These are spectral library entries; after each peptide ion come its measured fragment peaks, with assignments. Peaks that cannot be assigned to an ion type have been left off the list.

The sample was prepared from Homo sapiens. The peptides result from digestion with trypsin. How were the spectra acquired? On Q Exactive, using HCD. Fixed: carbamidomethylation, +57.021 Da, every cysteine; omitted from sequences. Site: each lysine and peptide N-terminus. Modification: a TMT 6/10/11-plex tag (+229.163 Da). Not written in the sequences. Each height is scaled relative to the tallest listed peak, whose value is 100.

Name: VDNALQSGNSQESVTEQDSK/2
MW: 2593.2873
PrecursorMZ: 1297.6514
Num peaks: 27
230.170 93 whole tag
301.115 9 internal DNA
301.244 23 a1
329.240 20 b1
376.277 14 y1
444.267 75 b2
463.309 100 y2
530.315 15 a3
558.310 60 b3
578.336 23 y3
601.353 47 a4
629.348 67 b4
706.396 20 y4
714.437 21 a5
742.432 43 b5
835.439 8 y5
842.497 9 a6
870.491 25 b6
936.486 29 y6
957.525 17 b7
1035.552 15 y7
1122.584 20 y8
1128.587 7 b9
1233.623 6 y9-H2O
1251.628 6 y9
1343.671 7 b11
1472.716 7 b12
Assignment confidence: 0.99

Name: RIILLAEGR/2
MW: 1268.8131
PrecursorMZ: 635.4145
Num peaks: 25
102.055 4 immonium E
158.092 7 y1-NH3
175.119 37 y1
215.114 7 y2-NH3
230.170 49 whole tag
232.141 37 y2
386.272 12 b1
419.806 4 b5++
455.327 7 b6++
482.330 5 b2-NH3
519.848 7 b7++
595.415 6 b3-NH3
626.902 100 prec-NH3++
658.392 4 y6
708.499 12 b4-NH3
725.527 6 b4
771.473 6 y7
810.617 4 a5
821.584 8 b5-NH3
838.610 6 b5
884.559 14 y8
892.623 4 b6-NH3
909.648 9 b6
1010.696 12 a7
1038.691 14 b7
Assignment confidence: 0.99

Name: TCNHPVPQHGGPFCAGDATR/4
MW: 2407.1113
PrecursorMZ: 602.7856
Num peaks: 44
110.071 100 immonium H
133.043 8 immonium C(cam)
169.134 34 internal PV-CO
175.119 22 y1
195.088 8 internal HG
197.129 7 internal PV
212.103 7 internal GGP
226.119 13 internal PQ
230.170 14 whole tag
259.140 8 y2-NH3
276.167 10 y2
331.218 6 b1
347.204 51 y3
363.179 8 internal PQH
371.679 45 b4++
420.205 17 b5++
422.241 6 internal PVPQ
434.220 11 b9+++
453.227 22 b10+++
469.740 46 b6++
472.234 27 b11+++
477.221 13 internal PQHGG
491.249 14 b2
519.253 36 y5
577.298 21 a3
582.297 44 b8++
590.290 49 y6
605.293 72 b3
623.276 36 y12++
650.825 7 b9++
678.792 7 y13-NH3++
707.847 19 b11++
714.358 32 a4
725.325 8 b4-NH3
735.832 21 y14++
742.353 72 b4
750.322 58 y7
897.390 29 y8
910.480 15 a6
938.475 35 b6
994.443 19 y9
1051.464 26 y10
1108.485 56 y11
1245.545 12 y12
Assignment confidence: 0.99

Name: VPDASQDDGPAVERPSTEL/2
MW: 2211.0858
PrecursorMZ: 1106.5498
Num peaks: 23
226.119 5 internal GPA
230.170 100 whole tag
284.124 6 internal PDA
301.244 47 a1
329.239 39 b1
371.156 3 internal PDAS
415.183 3 internal PSTE
499.215 2 internal PDASQ
541.318 14 b3
546.277 4 y5
612.359 2 b4
614.242 3 internal PDASQD
685.354 4 y6-NH3
702.378 9 y6
831.421 3 y7
930.491 3 y8
1057.502 5 b8
1137.591 2 y11-H2O
1138.590 3 y11-H2O 13C
1155.600 31 y11
1156.603 44 y11 13C
1270.625 7 y12
1271.629 9 y12 13C
Assignment confidence: 0.99